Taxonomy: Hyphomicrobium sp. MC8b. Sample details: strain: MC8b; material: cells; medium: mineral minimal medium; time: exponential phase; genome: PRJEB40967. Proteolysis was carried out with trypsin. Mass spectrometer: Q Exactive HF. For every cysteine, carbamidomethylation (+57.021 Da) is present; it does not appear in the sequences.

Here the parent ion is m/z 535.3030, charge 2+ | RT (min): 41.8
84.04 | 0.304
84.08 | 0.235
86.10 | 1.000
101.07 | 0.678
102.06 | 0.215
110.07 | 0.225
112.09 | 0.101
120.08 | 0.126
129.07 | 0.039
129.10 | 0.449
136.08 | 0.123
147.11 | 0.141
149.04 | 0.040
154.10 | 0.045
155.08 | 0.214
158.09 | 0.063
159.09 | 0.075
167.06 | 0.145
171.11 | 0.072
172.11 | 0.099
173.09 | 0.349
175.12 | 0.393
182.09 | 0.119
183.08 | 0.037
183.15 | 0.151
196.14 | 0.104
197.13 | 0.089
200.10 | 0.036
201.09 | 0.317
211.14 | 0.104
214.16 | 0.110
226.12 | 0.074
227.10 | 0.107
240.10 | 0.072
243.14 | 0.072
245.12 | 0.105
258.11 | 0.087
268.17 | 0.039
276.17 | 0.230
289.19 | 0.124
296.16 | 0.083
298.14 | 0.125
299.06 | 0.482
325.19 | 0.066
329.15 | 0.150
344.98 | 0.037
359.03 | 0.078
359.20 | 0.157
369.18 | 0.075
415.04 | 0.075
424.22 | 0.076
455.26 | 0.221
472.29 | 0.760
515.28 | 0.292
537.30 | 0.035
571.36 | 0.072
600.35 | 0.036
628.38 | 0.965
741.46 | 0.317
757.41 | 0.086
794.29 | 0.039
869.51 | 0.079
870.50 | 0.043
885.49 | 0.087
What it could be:
  AEQLGVPISR (firm)
Modifications: none
Chemical formula: C46H80N14O15
Theoretical neutral mass: 1068.5928 Da
Error: -1.2 ppm
Intensity explained: 59%
Backbone bonds with an ion: 6 of 9
Protein: Efflux pump membrane transporter (SAMN04488557_1866, A0A1I7NER9)
Protein positions: 746-755
Residues whose order the peaks leave open: A1-E2, P7-S9
Fragment assignments: 84.04: immonium E-H2O, 86.10: immonium L/I, 101.07: immonium Q, 102.06: immonium E, 112.09: immonium R-NH3, 158.09: y1-NH3, 171.11: internal-LG, 173.09: a2, 175.12: y1, 183.08: b2-H2O, 183.15: internal-PI-CO, 197.13: internal-VP, 201.09: b2, 211.14: internal-PI, 240.10: internal-EQ-H2O, 245.12: y2-NH3, 258.11: internal-EQ, 329.15: b3, 424.22: b4-H2O, 455.26: y4-NH3, 472.29: y4, 571.36: y5, 628.38: y6, 741.46: y7, 869.51: y8